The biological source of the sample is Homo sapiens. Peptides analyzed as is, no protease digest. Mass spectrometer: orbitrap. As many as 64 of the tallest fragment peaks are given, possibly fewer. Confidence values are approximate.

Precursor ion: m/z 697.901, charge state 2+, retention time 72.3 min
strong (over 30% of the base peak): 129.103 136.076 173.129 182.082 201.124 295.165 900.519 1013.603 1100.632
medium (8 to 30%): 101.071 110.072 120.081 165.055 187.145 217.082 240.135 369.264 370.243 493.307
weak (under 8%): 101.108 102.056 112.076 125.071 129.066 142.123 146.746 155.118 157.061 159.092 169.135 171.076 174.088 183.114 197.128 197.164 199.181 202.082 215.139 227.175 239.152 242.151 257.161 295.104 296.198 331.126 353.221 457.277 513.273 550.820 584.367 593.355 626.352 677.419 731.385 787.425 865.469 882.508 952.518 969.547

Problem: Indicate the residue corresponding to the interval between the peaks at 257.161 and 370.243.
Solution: Peak-to-peak difference 113.082; matches leucine or isoleucine (L/I), residue mass 113.084.

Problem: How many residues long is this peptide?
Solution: Its length is 12 residues.

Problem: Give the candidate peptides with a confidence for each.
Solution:
1. KQLSKDSILSLY: 0.99

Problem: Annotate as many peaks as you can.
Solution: {"101.071": "Q immonium", "101.108": "a1", "136.076": "Y immonium", "173.129": "internal LS-28", "182.082": "y1", "183.114": "internal LS-18", "199.181": "internal IL-28", "201.124": "internal LS", "227.175": "internal IL", "239.152": "b2-18", "240.135": "b2-17", "242.151": "internal QL", "257.161": "b2", "295.165": "y2", "353.221": "b3-17", "370.243": "b3", "457.277": "b4", "513.273": "y9^2+", "550.820": "b10^2+", "787.425": "b7", "882.508": "b8-18", "900.519": "b8", "1013.603": "b9", "1100.632": "b10"}